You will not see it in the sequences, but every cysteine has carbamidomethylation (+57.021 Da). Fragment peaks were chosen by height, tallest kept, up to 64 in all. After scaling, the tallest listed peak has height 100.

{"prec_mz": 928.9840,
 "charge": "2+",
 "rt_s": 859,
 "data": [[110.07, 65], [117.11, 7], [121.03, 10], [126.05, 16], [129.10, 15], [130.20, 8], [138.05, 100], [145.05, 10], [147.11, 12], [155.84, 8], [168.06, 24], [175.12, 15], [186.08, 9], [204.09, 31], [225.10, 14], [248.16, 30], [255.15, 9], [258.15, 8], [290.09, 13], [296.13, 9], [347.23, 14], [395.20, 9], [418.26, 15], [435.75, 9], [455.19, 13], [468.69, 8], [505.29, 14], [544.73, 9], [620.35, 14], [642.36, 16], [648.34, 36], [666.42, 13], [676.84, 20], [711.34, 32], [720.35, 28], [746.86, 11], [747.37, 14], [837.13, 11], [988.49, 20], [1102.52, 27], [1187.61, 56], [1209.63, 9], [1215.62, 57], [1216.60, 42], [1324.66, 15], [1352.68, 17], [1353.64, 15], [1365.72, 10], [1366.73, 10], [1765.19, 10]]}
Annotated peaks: 147.11: y1; 248.16: y2; 347.23: y3; 418.26: y4; 505.29: y5; 642.36: y6; 1209.63: y11; 648.34: b5; 988.49: b8; 1102.52: b9; 1215.62: b10; 1352.68: b11; 676.84: b11^2; 720.35: b12^2; 129.10: y1-H2O; 711.34: b12-H2O^2; 746.86: b13-H2O^2; 747.37: b13-NH3^2; 620.35: a5; 1187.61: a10; 225.10: int HS; 258.15: int SAV; 296.13: int HSA; 455.19: int PNEN; 110.07: Imm-H
Peptide call: RLSQYPNENLHSAVTK
Confidence in the match: 99%
Modified residues: none
Precursor error: -0.3 ppm
Bonds covered: 9 of 15
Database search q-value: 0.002
Organism: Homo sapiens
Residues whose order the peaks leave open: R1-Y5, P6-E8

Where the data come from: Organism of origin: Homo sapiens. Experimental condition: treatment: bait MBTPS1 (S1P); extract: co-immunoprecipitation. Enzyme: trypsin. The spectra come from TripleTOF 5600, and fragmentation was by HCD.